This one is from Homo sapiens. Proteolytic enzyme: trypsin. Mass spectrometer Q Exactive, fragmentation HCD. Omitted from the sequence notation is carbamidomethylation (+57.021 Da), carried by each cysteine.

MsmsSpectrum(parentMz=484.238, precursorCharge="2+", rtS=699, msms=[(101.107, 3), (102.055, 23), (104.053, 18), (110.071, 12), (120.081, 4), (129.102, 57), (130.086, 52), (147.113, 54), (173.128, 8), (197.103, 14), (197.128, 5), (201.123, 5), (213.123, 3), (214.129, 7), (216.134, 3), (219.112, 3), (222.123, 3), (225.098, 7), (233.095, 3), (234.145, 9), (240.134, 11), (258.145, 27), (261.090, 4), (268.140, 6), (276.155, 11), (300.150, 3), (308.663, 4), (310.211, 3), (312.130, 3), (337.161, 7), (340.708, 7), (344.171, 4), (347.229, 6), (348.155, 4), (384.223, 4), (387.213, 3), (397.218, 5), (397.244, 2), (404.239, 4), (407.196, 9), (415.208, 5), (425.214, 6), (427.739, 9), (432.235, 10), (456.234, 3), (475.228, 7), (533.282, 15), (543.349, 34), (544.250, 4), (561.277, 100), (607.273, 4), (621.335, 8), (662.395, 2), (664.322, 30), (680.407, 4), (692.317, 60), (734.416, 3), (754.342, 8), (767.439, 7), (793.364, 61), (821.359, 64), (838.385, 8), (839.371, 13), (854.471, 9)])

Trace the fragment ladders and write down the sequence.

Precursor m/z 484.238, charge 2+, neutral mass 966.461 Da.

y series read C-terminus first; origin at water plus a proton (19.018):
y1 147.113: +128.095 = K
y2 276.155: +129.042 = E
y3 407.196: +131.041 = M
y5 607.273: +200.077 = a gap (could be A + E, in either order)
y6 754.342: +147.069 = F
Delta mass, final y ion to intact peptide (MH+): 213.13 = a gap (could be G + R, or N + V, in either order)

Reading the b ions from the N-terminus, with a proton (1.007) as the start:
b2 214.129: +213.122 = a gap (could be G + R, or N + V, in either order)
b4 432.235: +218.106 = a gap (could be A + F, in either order)
b5 561.277: +129.042 = E
b6 692.317: +131.040 = M
b7 821.359: +129.042 = E
Going from the last b ion to the whole peptide (MH+ minus water): 128.10 = K

Given the precursor mass, the b ion at 432.235 and the y ion at 607.273 break bonds that are 71.03 apart: A

From these steps alone: [213.122]FAEMEK.

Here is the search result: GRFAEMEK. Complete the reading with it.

213.122 = GR (calculated 213.123)
The whole peptide comes to 966.459 Da, against 966.461 measured.

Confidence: 0.99
Fragment matches: 147.113 is y1 | 276.155 is y2 | 407.196 is y3 | 607.273 is y5 | 754.342 is y6 | 214.129 is b2 | 432.235 is b4 | 561.277 is b5 | 692.317 is b6 | 821.359 is b7 | 129.102 is y1-18 | 130.086 is y1-17 | 258.145 is y2-18 | 197.103 is b2-17 | 344.171 is b3-17 | 415.208 is b4-17 | 544.250 is b5-17 | 404.239 is a4 | 533.282 is a5 | 664.322 is a6 | 793.364 is a7 | 475.228 is prec-18^2+ | 219.112 is int FA | 233.095 is int EM-28 | 261.090 is int EM | 348.155 is int FAE | 101.107 is imm K | 102.055 is imm E | 104.053 is imm M | 120.081 is imm F